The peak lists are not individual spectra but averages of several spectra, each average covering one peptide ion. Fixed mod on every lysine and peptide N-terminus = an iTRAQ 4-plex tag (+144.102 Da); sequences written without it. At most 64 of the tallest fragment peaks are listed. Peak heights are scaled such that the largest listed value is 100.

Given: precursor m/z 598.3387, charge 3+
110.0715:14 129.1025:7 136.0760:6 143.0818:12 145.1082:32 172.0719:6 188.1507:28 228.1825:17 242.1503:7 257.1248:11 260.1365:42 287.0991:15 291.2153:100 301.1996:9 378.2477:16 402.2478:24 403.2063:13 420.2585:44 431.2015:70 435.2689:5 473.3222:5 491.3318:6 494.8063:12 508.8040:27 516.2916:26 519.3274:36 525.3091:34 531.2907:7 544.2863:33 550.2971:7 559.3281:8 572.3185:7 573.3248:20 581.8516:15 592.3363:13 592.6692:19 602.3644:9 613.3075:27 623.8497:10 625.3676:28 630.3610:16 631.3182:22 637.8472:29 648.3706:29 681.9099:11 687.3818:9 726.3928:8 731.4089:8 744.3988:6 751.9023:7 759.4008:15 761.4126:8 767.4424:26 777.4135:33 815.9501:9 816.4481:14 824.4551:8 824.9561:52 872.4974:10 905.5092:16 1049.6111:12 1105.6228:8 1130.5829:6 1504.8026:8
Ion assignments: intact tag = 145.1082, internal-GN = 172.0719, b1 = 260.1365, y1 = 291.2153, y2-18 = 402.2478, a3 = 403.2063, y2 = 420.2585, b3 = 431.2015, internal-SIK = 473.3222, b7^2+ = 508.8040, a4 = 516.2916, y3 = 519.3274, y6^2+ = 525.3091, internal-KEE = 531.2907, b4 = 544.2863, b8^2+ = 573.3248, y7^2+ = 581.8516, precursor-18^3+ = 592.3363, precursor-17^3+ = 592.6692, internal-SIKE = 602.3644, b5-18 = 613.3075, y8^2+ = 625.3676, y4-18 = 630.3610, b5 = 631.3182, b9^2+ = 637.8472, y4 = 648.3706, y9^2+ = 681.9099, b10^2+ = 687.3818, b6-18 = 726.3928, b6 = 744.3988, b11^2+ = 751.9023, y5-18 = 759.4008, y11^2+ = 767.4424, y5 = 777.4135, y6 = 1049.6111
Peptide: DGNLSIKEEVEK
Confidence: firm
Runners-up: none in contention
Modifications: only the fixed ones
Intensity explained: 71%
Bonds covered: 10 of 11

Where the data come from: Taxon: Plasmodium falciparum. Fragment ions were generated by HCD.